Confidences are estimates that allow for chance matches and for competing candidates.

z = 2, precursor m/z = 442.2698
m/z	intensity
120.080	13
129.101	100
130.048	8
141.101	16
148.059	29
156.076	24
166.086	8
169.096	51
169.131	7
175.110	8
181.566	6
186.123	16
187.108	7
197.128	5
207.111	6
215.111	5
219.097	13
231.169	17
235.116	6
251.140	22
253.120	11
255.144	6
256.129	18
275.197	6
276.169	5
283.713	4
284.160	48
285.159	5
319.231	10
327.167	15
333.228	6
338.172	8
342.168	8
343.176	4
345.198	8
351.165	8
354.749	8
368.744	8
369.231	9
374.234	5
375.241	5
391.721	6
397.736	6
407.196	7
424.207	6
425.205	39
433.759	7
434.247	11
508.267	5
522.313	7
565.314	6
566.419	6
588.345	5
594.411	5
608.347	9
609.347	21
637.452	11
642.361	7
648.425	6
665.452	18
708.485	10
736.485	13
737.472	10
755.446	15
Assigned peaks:
m/z 130.048: y(1)-H2O
m/z 148.059: y(1)
m/z 219.097: y(2)
m/z 333.228: b(6)++
m/z 368.744: b(7)++
m/z 433.759: parent-NH3++
m/z 566.419: a(5)
m/z 594.411: b(5)
m/z 637.452: a(6)
m/z 642.361: y(6)
m/z 648.425: b(6)-NH3
m/z 665.452: b(6)
m/z 708.485: a(7)
m/z 736.485: b(7)
m/z 755.446: y(7)
Putative IDs:
- KLRPVAAE 98%
Mods: none; Mass error: -4.1 ppm; Explained intensity: 20%; Cleavages seen: 5 of 7; Protein match: Lactotransferrin (LTF, P02788); Neutral mass: 882.525 Da; Stretches of unproven order: R3-V5

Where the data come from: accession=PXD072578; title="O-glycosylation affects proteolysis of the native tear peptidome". The sample is from Homo sapiens. The peptides were not produced by a protease digestion step. The instrument in this experiment was Orbitrap Eclipse; ions were fragmented by HCD.